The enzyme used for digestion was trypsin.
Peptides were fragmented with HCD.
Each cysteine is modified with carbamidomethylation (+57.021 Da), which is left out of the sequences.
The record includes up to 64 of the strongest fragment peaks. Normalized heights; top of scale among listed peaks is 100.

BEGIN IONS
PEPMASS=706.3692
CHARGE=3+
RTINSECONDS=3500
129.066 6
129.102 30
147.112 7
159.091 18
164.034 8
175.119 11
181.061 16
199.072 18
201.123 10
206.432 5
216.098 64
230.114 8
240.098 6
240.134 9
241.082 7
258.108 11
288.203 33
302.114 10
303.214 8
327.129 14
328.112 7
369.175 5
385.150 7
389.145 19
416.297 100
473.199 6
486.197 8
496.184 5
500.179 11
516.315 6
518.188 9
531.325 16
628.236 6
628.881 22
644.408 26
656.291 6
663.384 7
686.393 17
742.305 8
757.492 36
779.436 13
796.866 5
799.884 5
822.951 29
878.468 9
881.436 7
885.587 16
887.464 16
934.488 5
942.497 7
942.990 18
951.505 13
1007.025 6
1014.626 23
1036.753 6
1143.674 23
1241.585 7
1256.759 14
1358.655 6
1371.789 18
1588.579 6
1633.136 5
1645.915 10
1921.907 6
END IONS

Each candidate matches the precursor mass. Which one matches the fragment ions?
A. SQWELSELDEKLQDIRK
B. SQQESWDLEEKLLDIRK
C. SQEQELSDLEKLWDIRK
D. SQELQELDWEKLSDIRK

Choose B, SQQESWDLEEKLLDIRK. b and y ions matched in the spectrum: 6 for A, 19 for B, 8 for C and 6 for D.

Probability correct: 99%
Ions assigned:
m/z 129.102: y1-H2O
m/z 147.112: y1
m/z 159.091: imm W
m/z 199.072: b2-NH3
m/z 216.098: b2
m/z 230.114: internal-QE-CO
m/z 240.098: internal-QE-H2O
m/z 258.108: internal-QE
m/z 302.114: internal-WD
m/z 303.214: y2
m/z 327.129: b3-NH3
m/z 389.145: internal-SWD
m/z 416.297: y3
m/z 473.199: b4
m/z 518.188: internal-ESWD
m/z 531.325: y4
m/z 628.881: y10(2+)
m/z 644.408: y5
m/z 686.393: y11(2+)
m/z 757.492: y6
m/z 779.436: y12(2+)
m/z 822.951: y13(2+)
m/z 878.468: y14-H2O(2+)
m/z 885.587: y7
m/z 887.464: y14(2+)
m/z 942.497: y15-H2O(2+)
m/z 942.990: y15-NH3(2+)
m/z 951.505: y15(2+)
m/z 1007.025: y16-NH3(2+)
m/z 1014.626: y8
m/z 1143.674: y9
m/z 1256.759: y10
m/z 1371.789: y11